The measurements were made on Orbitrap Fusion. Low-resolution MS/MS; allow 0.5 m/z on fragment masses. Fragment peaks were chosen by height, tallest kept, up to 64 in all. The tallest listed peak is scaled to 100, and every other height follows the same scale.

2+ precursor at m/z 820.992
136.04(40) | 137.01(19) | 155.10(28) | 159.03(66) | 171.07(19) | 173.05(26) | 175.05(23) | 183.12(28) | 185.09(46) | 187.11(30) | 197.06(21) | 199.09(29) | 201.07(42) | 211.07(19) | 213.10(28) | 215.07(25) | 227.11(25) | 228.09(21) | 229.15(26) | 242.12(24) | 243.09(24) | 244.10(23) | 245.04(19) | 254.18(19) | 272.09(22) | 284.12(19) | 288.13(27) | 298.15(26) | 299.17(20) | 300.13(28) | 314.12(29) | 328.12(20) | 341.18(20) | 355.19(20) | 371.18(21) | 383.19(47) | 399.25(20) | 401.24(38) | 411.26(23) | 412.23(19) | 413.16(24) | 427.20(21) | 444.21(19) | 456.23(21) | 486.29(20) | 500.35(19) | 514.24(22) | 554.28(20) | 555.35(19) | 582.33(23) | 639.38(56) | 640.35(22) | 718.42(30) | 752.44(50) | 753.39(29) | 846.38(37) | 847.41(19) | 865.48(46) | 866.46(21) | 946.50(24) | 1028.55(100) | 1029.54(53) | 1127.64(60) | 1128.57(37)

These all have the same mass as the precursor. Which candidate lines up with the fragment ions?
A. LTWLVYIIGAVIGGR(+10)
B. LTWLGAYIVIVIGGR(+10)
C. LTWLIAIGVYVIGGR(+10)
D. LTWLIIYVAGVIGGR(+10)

Option: A; peptide: LTWLVYIIGAVIGGR(+10). Matched b and y ions by option: 13 for A, 9 for B, 8 for C and 9 for D.

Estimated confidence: secure, 99%
Ion assignments: 1028.55: y10; 159.03: immonium W; 1127.64: y11; 639.38: y7; 1029.54: y10 isotope; 752.44: y8; 383.19: b3-H2O; 185.09: y1; 865.48: y9; 136.04: immonium Y; 401.24: b3; 1128.57: y11 isotope; 187.11: a2; 753.39: y8 isotope; 215.07: b2; 242.12: y2; 582.33: y6; 514.24: b4; 640.35: y7 isotope; 866.46: y9 isotope; 197.06: b2-H2O; 486.29: a4; 299.17: y3; 412.23: y4